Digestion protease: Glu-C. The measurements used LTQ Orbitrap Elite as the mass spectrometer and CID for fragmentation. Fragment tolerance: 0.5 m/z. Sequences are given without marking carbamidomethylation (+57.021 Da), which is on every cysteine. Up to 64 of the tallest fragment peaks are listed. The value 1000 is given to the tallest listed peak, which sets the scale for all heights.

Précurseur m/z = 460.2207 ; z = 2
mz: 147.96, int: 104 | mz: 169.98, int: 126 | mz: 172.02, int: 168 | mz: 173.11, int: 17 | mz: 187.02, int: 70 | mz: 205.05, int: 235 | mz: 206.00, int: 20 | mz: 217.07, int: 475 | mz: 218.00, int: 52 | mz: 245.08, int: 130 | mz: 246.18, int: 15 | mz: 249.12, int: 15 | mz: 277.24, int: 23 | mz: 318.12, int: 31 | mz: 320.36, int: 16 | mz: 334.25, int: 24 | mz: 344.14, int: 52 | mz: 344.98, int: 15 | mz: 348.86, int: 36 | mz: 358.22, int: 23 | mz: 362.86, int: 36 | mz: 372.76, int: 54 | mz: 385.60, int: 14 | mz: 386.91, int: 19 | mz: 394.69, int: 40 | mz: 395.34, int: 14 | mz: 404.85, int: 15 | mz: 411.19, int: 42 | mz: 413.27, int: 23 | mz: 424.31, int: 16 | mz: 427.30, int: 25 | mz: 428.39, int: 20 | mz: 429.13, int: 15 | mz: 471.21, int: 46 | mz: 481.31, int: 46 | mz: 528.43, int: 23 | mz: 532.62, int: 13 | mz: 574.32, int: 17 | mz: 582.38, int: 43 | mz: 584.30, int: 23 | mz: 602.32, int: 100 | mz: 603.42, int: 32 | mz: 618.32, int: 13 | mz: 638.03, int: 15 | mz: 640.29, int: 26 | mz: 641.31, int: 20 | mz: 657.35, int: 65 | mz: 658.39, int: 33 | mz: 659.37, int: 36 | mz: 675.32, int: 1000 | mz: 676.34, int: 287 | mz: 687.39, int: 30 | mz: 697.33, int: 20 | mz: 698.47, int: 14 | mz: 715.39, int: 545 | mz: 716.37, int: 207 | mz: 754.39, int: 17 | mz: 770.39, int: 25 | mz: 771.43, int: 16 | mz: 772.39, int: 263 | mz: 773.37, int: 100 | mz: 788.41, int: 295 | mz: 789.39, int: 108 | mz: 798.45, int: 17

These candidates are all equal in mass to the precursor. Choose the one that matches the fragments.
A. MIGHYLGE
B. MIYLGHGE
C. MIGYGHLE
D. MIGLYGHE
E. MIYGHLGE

MIGHYLGE, listed as A. Matching the b and y ions to the spectrum gives 14 for A, 10 for B, 9 for C, 8 for D and 12 for E.

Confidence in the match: very strong
Annotation: y1+ = 147.96, y2-H2O+ = 187.02, y2+ = 205.05, a2+ = 217.07, b2+ = 245.08, y3+ = 318.12, y7++ = 394.69, a4+ = 411.19, y4+ = 481.31, b5-H2O+ = 584.30, b5+ = 602.32, b5+ isotope = 603.42, y6-H2O+ = 657.35, y6-H2O+ isotope = 658.39, y6+ = 675.32, y6+ isotope = 676.34, a6+ = 687.39, b6+ = 715.39, b6+ isotope = 716.37, y7-H2O+ = 770.39, b7+ = 772.39, b7+ isotope = 773.37, y7+ = 788.41, y7+ isotope = 789.39